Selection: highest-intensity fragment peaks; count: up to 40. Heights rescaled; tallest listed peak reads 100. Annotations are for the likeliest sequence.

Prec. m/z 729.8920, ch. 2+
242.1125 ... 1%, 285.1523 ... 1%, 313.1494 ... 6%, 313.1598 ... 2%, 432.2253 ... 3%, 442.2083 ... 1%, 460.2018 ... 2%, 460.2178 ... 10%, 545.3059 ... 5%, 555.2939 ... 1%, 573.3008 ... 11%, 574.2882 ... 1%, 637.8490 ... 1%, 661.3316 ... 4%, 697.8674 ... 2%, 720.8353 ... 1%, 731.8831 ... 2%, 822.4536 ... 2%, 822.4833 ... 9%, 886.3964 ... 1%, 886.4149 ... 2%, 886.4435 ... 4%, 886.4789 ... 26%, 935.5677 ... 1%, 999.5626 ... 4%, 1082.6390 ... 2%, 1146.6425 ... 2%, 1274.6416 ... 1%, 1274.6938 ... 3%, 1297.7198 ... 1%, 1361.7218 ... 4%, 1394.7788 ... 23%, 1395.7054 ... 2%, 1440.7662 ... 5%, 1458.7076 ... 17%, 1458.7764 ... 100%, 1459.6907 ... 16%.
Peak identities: y5 661.33 | y7 886.48 | y8 999.56 | y11 1274.69 | y11++ 637.85 | y12 1361.72 | b3 242.11 | b4 313.15 | b5 460.22 | b6 573.30 | y7-CH4SO 822.48 | y8-CH4SO 935.57 | y9-CH4SO 1082.64 | y12-CH4SO 1297.72 | b5-H2O 442.21 | b6-H2O 555.29 | a4 285.15 | a5 432.23 | a6 545.31 | precursor 1458.78
Potential peptides:
  PSGAFIPKPM[Oxidation]LER (prob. 99%)
Formula: C66H107N17O18S | Precursor mass error: -0.4 ppm | Share of listed intensity explained: 70% | Bond coverage: 7 of 12 | Organism: Oryza sativa | Cleavage: one end was not made by the enzyme | Stretches of unproven order: P7-K8, P9-R13

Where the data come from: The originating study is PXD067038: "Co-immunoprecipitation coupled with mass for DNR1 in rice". The material is from Oryza sativa. Sample conditions: strain: Zhonghua 11; genotype: pAct::DNR1-Flag transgenic; treatment: anti-Flag co-immunoprecipitation of DNR1-Flag; extract: anti-Flag immunoprecipitate, gel band. Peptides were produced with trypsin as the protease. Tandem mass spectra were obtained on autoflex by means of CID fragmentation.